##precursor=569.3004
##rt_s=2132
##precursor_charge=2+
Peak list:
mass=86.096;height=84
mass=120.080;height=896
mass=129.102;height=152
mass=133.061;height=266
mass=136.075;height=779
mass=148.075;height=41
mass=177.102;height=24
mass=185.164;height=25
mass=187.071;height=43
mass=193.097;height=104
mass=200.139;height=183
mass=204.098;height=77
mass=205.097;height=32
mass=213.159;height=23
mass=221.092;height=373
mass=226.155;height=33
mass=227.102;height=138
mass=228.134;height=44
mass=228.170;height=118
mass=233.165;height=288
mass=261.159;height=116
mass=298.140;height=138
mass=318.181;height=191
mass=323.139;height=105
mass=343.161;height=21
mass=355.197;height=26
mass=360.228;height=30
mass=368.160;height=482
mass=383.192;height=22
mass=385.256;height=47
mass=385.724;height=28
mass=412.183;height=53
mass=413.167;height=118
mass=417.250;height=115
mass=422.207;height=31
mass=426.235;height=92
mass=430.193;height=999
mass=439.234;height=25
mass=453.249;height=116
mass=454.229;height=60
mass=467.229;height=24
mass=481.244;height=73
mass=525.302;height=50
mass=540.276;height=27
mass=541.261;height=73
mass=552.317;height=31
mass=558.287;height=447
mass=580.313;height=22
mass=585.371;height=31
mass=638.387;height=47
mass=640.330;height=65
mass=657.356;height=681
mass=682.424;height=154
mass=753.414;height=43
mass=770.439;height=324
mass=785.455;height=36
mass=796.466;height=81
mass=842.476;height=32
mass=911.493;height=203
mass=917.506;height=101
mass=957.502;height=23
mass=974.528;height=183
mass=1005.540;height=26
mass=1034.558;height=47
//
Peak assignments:
430.193,y4
120.080,imm F
136.075,imm Y
657.356,y6
368.160,b3
558.287,y5
221.092,b2
770.439,y7
233.165,int FI-CO
133.061,y1
318.181,int GFI
974.528,y9
227.102,int PE
298.140,int PEA
413.167,y4-NH3
228.170,int VK
261.159,int FI
453.249,a4
417.250,int GFIV
193.097,a2
917.506,y8
426.235,int KPEA
86.096,imm L/I
204.098,y2
481.244,b4
541.261,y5-NH3
640.330,y6-NH3
412.183,y4-H2O
753.414,y7-NH3
187.071,y2-NH3
226.155,int KP
205.097,int GF
552.317,a5
360.228,int FIV
385.724,y7 2+
540.276,y5-H2O
1005.540,b9
355.197,int KPE
185.164,int IV-CO
177.102,int GF-CO
957.502,y9-NH3
213.159,int IV
580.313,b5
Proposed peptide: YGFIVKPEAN
Confidence in the match: confident, 99%
Mods: none
Chemical formula: C54H80N12O15
Calculated monoisotopic mass: 1136.5866 Da
Error: -0.3 ppm
Matched intensity: 85%
Backbone bonds with an ion: 8 of 9
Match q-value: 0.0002
Protein's organism: Prevotella intermedia
Peptide ends: one end was not made by the enzyme

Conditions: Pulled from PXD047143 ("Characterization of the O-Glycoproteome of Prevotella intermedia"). The sample comes from Prevotella intermedia ATCC 25611 = DSM 20706. Sample details: strain: ATCC 25611. The digestion used trypsin. Which instrument? Orbitrap Fusion Lumos.